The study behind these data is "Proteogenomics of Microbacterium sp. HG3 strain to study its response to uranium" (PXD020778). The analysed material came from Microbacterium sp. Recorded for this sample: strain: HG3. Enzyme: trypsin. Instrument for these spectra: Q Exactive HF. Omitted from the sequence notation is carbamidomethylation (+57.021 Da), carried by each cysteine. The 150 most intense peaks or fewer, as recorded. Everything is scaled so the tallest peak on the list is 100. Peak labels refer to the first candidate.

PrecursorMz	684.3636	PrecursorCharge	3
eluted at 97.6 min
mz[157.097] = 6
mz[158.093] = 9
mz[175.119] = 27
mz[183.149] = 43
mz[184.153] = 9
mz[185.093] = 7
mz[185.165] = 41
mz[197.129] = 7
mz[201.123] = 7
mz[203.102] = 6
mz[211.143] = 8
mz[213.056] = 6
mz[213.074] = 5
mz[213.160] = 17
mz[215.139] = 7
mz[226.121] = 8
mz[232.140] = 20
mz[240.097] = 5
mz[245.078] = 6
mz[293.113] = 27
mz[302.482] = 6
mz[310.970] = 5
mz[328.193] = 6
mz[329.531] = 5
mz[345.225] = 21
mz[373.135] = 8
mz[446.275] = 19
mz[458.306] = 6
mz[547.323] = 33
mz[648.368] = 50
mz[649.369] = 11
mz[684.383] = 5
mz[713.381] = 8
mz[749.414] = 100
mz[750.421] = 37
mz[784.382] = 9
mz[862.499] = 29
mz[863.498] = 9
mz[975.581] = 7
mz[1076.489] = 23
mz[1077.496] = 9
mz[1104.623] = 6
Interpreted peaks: 175.12 y1 +R, 232.14 y2 +G, 345.23 y3 +I, 446.28 y4 +T, 547.32 y5 +T, 648.37 y6 +T, 749.41 y7 +T, 862.50 y8 +L, 975.58 y9 +L, 1104.62 y10 +E, 213.16 b2 +VL, 784.38 b7, 1076.49 b9 +YE, 158.09 y1-NH3, 185.17 a2, 185.09 internal-TT-H2O, 197.13 internal-LT-H2O, 203.10 internal-TT, 215.14 internal-LT, 245.08 internal-DE, 293.11 internal-YE, 373.14 internal-DEQ, 649.37 y6 13C, 750.42 y7 13C, 863.50 y8 13C, 1077.50 b9 13C
Sequence: VLDEQQAYELLTTTTIGR - 0.99
Monoisotopic mass: 2050.0582 Da
Precursor error: +5.2 ppm
Intensity explained: 80%